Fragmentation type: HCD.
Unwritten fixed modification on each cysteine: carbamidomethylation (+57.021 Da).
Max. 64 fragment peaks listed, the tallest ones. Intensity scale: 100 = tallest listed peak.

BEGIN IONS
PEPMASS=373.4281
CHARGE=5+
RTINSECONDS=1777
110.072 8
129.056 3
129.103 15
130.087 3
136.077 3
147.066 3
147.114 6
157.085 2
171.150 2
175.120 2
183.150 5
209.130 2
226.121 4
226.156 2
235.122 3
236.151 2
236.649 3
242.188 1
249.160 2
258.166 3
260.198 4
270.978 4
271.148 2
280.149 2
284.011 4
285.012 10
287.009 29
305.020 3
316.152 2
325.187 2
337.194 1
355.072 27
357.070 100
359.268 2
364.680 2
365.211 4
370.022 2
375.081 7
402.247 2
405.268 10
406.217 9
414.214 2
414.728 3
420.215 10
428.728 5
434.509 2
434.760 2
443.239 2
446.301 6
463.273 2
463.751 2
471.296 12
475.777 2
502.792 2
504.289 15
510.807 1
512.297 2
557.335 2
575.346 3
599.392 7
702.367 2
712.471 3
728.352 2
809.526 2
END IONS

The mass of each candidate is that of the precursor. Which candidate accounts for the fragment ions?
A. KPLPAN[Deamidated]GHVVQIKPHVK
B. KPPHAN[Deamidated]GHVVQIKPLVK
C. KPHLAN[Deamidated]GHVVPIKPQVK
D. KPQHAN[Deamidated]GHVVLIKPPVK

C fits best.

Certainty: very strong, 99%
Identified fragments:
mz,ion
110.07,imm(H)
129.10,y1-H2O
130.09,y1-NH3
147.11,y1
209.13,b2-NH3
226.16,b2
236.15,y4²⁺
370.02,precursor-NH3⁵⁺
405.27,y7²⁺
420.22,b8-NH3²⁺
428.73,b8²⁺
463.27,y13³⁺
471.30,y4
599.39,y5
702.37,b7-NH3
712.47,y6
809.53,y7